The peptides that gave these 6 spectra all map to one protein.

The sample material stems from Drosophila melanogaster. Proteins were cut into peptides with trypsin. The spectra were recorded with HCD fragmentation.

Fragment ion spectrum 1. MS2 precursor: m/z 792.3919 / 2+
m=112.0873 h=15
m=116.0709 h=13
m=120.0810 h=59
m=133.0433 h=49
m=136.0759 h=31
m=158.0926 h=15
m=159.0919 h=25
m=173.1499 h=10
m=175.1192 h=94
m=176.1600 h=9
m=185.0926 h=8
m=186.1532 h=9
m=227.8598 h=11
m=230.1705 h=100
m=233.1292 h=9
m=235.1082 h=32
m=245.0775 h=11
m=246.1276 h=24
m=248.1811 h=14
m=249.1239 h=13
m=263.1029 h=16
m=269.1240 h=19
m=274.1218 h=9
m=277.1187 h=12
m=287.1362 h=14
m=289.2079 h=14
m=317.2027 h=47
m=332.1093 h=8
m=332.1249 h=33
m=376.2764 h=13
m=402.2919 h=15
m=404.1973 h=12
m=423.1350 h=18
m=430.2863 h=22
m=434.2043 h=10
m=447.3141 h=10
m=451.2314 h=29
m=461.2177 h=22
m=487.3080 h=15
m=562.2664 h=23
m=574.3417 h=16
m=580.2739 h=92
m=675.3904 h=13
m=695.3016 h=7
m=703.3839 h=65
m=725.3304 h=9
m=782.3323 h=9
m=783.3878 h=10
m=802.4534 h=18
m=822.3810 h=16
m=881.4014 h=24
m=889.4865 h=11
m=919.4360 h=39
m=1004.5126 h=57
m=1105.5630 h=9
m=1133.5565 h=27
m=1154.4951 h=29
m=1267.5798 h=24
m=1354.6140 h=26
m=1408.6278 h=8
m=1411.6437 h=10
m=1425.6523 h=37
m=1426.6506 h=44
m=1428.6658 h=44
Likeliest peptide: (+229.16)-SLGSEVSDEFER
ID confidence: high
What each peak is:
Imm-R-NH3: 112.0873
Imm-F: 120.0810
y1-NH3: 158.0926
y1: 175.1192
whole tag: 230.1705
internal DE: 245.0775
internal EF-CO: 249.1239
internal EF: 277.1187
y2-NH3: 287.1362
a1: 289.2079
b1: 317.2027
internal SDE: 332.1093
a2: 402.2919
b2: 430.2863
y3-NH3: 434.2043
y3: 451.2314
b3: 487.3080
y4-H2O: 562.2664
b4: 574.3417
y4: 580.2739
a5: 675.3904
y5: 695.3016
b5: 703.3839
y6: 782.3323
parent-H2O++: 783.3878
b6: 802.4534
y7: 881.4014
b7: 889.4865
b8: 1004.5126
a9: 1105.5630
b9: 1133.5565
y10: 1154.4951
y11: 1267.5798

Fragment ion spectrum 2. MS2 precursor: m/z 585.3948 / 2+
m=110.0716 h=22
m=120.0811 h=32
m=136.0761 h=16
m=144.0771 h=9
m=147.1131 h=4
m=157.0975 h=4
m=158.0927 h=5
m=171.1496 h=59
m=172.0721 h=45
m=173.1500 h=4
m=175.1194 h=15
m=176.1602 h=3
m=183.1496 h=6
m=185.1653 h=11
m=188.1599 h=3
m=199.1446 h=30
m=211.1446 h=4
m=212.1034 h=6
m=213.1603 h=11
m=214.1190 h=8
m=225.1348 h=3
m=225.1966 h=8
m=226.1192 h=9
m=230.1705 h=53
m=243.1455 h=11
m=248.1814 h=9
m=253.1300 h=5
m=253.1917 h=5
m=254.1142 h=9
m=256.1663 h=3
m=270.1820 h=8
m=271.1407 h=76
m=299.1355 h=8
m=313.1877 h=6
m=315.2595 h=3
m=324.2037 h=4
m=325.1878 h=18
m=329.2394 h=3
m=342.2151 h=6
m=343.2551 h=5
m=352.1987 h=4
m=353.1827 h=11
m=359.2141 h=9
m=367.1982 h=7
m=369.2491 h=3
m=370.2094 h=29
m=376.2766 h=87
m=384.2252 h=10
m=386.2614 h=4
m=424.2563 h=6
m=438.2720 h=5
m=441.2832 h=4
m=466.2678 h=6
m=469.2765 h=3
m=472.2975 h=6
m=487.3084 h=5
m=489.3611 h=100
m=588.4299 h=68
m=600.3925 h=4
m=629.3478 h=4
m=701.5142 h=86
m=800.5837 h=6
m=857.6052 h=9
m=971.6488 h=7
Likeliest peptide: VVNGVLVIK(+229.16)
ID confidence: high
What each peak is:
internal NG-CO: 144.0771
internal GV: 157.0975
a2: 171.1496
internal NG: 172.0721
internal VL-CO: 185.1653
b2: 199.1446
internal VL: 213.1603
internal VN: 214.1190
whole tag: 230.1705
internal GVL: 270.1820
internal VNG: 271.1407
b3: 313.1877
a4: 342.2151
b4-H2O: 352.1987
b4-NH3: 353.1827
internal GVLV: 369.2491
b4: 370.2094
y1: 376.2766
internal NGVL: 384.2252
a5: 441.2832
b5: 469.2765
y2: 489.3611
y3: 588.4299
y4: 701.5142
y5: 800.5837
y6: 857.6052
y7: 971.6488

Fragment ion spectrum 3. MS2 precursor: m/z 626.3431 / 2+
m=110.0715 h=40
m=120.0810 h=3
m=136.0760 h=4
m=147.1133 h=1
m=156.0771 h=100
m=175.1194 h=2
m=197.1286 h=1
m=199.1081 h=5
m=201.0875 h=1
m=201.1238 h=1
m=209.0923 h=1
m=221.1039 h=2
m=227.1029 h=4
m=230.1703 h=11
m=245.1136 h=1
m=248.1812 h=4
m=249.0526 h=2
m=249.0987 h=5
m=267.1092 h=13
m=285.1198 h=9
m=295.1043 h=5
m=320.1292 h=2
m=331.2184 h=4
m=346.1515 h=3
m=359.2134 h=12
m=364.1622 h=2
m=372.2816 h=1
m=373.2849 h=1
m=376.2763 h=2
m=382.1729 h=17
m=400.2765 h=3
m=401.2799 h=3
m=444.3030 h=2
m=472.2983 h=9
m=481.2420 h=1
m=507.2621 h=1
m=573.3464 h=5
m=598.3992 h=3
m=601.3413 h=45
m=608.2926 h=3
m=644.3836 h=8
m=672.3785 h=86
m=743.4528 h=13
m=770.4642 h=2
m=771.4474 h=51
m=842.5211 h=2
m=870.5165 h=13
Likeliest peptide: (+229.16)-ELEAVVPEH
ID confidence: high
What each peak is:
Imm-H: 110.0715
y1: 156.0771
internal VP: 197.1286
internal PE-CO: 199.1081
internal EA: 201.0875
internal PE-H2O: 209.0923
internal PE: 227.1029
whole tag: 230.1703
y2-H2O: 267.1092
y2: 285.1198
a1: 331.2184
b1: 359.2134
y3-H2O: 364.1622
y3: 382.1729
a2: 444.3030
b2: 472.2983
y4: 481.2420
a3: 573.3464
b3: 601.3413
a4: 644.3836
b4: 672.3785
a5: 743.4528
b5: 771.4474
a6: 842.5211
b6: 870.5165

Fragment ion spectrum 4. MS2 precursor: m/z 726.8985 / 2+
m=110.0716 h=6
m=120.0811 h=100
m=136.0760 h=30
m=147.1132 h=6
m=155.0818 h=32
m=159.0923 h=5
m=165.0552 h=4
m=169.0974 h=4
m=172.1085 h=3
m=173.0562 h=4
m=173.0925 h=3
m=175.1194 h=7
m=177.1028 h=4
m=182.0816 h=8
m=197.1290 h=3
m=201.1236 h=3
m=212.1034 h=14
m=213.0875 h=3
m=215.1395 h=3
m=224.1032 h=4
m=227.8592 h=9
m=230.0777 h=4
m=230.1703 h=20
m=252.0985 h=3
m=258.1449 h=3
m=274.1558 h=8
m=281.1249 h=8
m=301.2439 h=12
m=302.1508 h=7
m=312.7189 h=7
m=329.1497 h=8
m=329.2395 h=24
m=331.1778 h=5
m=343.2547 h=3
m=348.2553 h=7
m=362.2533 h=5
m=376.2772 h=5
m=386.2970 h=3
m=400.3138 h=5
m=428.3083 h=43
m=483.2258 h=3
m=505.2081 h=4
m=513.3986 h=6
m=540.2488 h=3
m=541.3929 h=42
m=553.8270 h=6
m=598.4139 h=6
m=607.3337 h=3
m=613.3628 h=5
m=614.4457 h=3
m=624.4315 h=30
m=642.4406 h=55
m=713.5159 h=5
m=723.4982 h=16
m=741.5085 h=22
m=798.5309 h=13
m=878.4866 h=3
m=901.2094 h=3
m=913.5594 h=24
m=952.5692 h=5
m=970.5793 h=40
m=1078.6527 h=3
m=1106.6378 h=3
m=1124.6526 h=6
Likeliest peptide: (+229.16)-VVITVGDGPGFY
ID confidence: high
What each peak is:
Imm-F: 120.0811
Imm-Y: 136.0760
internal GP: 155.0818
internal GD: 173.0562
y1: 182.0816
internal IT-H2O: 197.1290
internal TV: 201.1236
internal GPG: 212.1034
internal IT: 215.1395
internal GDG: 230.0777
whole tag: 230.1703
internal TVG: 258.1449
a1: 301.2439
internal PGF: 302.1508
y2: 329.1497
b1: 329.2395
a2: 400.3138
b2: 428.3083
y4: 483.2258
a3: 513.3986
y5: 540.2488
b3: 541.3929
a4: 614.4457
b4-H2O: 624.4315
b4: 642.4406
a5: 713.5159
b5-H2O: 723.4982
b5: 741.5085
b6: 798.5309
b7: 913.5594
b8-H2O: 952.5692
b8: 970.5793
b10-H2O: 1106.6378
b10: 1124.6526

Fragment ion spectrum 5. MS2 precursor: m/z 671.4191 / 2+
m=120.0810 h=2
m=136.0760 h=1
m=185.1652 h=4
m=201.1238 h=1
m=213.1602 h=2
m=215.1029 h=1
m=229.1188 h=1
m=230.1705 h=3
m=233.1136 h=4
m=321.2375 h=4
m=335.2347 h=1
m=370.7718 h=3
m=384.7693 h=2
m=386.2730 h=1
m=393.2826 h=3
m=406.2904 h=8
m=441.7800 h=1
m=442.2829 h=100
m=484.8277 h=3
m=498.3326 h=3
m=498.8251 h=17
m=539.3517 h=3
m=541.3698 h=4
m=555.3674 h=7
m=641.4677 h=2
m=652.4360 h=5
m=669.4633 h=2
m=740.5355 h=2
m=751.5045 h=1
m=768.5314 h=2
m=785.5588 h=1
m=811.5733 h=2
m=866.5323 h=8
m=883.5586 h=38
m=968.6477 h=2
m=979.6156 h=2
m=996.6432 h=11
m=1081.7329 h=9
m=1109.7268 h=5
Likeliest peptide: (+229.16)-RLGIVDLLVD
ID confidence: high
What each peak is:
internal IV-CO: 185.1652
internal DL-CO: 201.1238
internal IV: 213.1602
y2-H2O: 215.1029
internal DL: 229.1188
whole tag: 230.1705
y2: 233.1136
b5++: 384.7693
b1: 386.2730
b6++: 442.2829
b7++: 498.8251
b3-NH3: 539.3517
b8++: 555.3674
a4: 641.4677
b4-NH3: 652.4360
b4: 669.4633
a5: 740.5355
b5-NH3: 751.5045
b5: 768.5314
b6-NH3: 866.5323
b6: 883.5586
a7: 968.6477
b7-NH3: 979.6156
b7: 996.6432
a8: 1081.7329
b8: 1109.7268

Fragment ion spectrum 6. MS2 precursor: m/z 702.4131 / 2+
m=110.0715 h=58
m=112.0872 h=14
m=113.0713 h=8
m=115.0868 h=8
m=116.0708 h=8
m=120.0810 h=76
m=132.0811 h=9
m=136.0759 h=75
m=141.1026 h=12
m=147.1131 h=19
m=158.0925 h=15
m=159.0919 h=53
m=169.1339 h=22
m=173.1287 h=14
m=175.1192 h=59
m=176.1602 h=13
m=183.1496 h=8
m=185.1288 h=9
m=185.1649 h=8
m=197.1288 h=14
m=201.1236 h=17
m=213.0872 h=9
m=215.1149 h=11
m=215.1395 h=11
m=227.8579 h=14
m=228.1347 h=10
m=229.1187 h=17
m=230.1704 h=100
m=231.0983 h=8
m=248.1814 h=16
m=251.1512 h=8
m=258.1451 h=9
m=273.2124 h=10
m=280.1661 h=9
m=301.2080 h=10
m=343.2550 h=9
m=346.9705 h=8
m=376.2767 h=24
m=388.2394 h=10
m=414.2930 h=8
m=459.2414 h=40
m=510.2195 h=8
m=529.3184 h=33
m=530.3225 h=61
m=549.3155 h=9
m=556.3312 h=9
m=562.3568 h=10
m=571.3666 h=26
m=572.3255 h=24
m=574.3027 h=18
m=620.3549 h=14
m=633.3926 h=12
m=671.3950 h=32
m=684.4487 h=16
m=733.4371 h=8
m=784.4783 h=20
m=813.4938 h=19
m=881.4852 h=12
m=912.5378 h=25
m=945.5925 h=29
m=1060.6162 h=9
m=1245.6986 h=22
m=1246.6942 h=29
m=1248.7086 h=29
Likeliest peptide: (+229.16)-NDLVLAGFLGR
ID confidence: high
What each peak is:
Imm-R-NH3: 112.0872
Imm-F: 120.0810
y1-NH3: 158.0925
y1: 175.1192
y2-NH3: 215.1149
whole tag: 230.1704
b2: 459.2414
y5: 549.3155
b3: 572.3255
y6: 620.3549
b4: 671.3950
y7: 733.4371
b5: 784.4783
b7: 912.5378
y9: 945.5925
y10: 1060.6162

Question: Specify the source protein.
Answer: Trifunctional enzyme subunit alpha, mitochondrial (Mtpalpha, Q9V397).

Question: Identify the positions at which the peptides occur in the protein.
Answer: VVNGVLVIK (56-64), SLGSEVSDEFER (74-85), RLGIVDLLVD (225-234), ELEAVVPEH (473-481), VVITVGDGPGFY (547-558), NDLVLAGFLGR (632-642).

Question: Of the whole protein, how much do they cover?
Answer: The sequence coverage is 63 of 783 residues, equal to 8%.